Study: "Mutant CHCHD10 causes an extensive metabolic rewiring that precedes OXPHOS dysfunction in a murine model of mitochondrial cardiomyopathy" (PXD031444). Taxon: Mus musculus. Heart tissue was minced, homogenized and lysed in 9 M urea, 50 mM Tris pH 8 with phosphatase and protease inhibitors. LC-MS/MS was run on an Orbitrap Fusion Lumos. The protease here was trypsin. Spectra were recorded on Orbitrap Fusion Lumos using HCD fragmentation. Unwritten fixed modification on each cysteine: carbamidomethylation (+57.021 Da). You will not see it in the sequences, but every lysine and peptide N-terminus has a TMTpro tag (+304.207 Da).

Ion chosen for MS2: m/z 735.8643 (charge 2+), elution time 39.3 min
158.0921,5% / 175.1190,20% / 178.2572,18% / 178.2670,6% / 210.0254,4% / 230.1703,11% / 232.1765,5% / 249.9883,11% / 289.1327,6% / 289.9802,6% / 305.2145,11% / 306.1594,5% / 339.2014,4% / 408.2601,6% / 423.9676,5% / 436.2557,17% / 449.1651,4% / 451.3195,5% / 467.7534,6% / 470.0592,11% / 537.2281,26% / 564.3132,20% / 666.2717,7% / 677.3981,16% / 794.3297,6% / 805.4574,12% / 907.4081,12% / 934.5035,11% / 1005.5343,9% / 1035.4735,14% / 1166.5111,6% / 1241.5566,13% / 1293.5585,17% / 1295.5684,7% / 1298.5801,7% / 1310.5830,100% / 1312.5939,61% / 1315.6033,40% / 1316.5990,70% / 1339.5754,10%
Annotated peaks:
175.12 → y1 +R
306.16 → y2 +M
537.23 → y4 +AC
666.27 → y5 +E
794.33 → y6 +Q
907.41 → y7 +L
1035.47 → y8 +Q
436.26 → b1 +M
564.31 → b2 +Q
677.40 → b3 +L
805.46 → b4 +Q
934.50 → b5 +E
1005.53 → b6 +A
158.09 → y1-NH3
289.13 → y2-NH3
449.17 → y3-NH3
408.26 → a1
305.21 → whole tag
Proposed peptide: MQLQEACMR
Conf.: confident
Alternatives: none in contention
Modified residues: only the fixed ones
Matched intensity: 33%
Cleavages seen: 8 of 8
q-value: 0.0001
Organism: Mus musculus
Measured neutral mass: 1469.714 Da